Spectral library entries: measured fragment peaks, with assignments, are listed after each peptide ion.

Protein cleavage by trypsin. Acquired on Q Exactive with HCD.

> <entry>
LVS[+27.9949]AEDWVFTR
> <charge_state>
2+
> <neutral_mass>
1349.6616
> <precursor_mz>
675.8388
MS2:
185.165   1.00 <a2>
1138.517   0.65 <y9>
120.081   0.60 <immonium F>
143.118   0.50
136.076   0.45
213.160   0.37 <b2>
129.102   0.32
175.119   0.32 <y1>
708.381   0.27 <y5>
235.144   0.25
1089.504   0.24
199.181   0.23
823.410   0.20 <y6>
1123.559   0.16
1120.509   0.16 <y9-18>
157.134   0.15
1122.565   0.15
201.123   0.15
101.071   0.14
423.236   0.14 <y3>
831.460   0.13
147.113   0.12
227.175   0.11
952.454   0.11 <y7>
522.303   0.11 <y4>
249.123   0.10 <int FT>
102.055   0.10 <immonium E>
188.139   0.10
244.165   0.10
412.260   0.10
739.909   0.09
263.139   0.09
1023.487   0.09 <y8>
185.130   0.09
193.098   0.09
204.135   0.09
229.154   0.09
277.118   0.08
702.403   0.08
839.417   0.08
Est. probability: 0.90